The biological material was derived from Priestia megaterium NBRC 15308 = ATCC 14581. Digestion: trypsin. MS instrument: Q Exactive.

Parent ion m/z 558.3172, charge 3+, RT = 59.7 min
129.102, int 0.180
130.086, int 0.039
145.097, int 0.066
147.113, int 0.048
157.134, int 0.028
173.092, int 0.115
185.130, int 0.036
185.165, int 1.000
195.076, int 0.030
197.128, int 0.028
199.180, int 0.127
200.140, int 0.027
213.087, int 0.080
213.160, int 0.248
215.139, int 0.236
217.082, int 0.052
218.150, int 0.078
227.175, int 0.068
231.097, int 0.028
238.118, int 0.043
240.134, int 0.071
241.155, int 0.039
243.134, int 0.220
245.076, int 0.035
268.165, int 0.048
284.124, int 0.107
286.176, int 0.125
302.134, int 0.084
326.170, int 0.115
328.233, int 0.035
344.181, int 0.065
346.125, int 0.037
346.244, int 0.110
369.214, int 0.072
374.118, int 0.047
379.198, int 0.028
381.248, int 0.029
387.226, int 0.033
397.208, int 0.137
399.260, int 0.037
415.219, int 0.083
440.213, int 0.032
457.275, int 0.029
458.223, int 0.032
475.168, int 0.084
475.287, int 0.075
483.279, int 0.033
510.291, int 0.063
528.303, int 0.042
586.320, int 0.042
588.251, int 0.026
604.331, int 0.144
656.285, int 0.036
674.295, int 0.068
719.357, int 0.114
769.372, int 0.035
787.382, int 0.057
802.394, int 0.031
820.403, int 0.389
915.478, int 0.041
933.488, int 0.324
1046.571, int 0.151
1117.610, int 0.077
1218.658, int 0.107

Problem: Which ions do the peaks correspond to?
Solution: y1 147.113, y2 218.150, y3 346.244, y4 475.287, y5 604.331, y6 719.357, y7 820.403, y8 933.488, y9 1046.571, y10 1117.610, y11 1218.658, b2 213.160, y1-H2O 129.102, y1-NH3 130.086, y2-H2O 200.140, y3-H2O 328.233, y4-H2O 457.275, y5-H2O 586.320, y7-H2O 802.394, y8-H2O 915.478, a2 185.165, int(TA-CO) 145.097, int(AL-CO) 157.134, int(TA) 173.092, int(AL) 185.130, int(LT-H2O) 197.128, int(II-CO) 199.180, int(ET-H2O) 213.087, int(LT) 215.139, int(TD) 217.082, int(II) 227.175, int(ET) 231.097, int(IE) 243.134, int(DE) 245.076, int(TAL-H2O) 268.165, int(ETA-H2O) 284.124, int(TAL) 286.176, int(ETA) 302.134, int(IET-H2O) 326.170, int(IET) 344.181, int(TDE) 346.125, int(DEE) 374.118, int(TALL) 399.260, int(IETA) 415.219, int(EEKA) 458.223, int(TDEE) 475.168

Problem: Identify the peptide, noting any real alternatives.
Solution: VIIETALLTDEEKAK 99%

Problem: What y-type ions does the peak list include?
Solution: y1, y2, y3, y4, y5, y6, y7, y8, y9, y10 and y11.

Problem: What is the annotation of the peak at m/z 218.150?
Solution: The ion at m/z 218.150 is y2, corresponding to the last 2 residues (AK), charge 1+.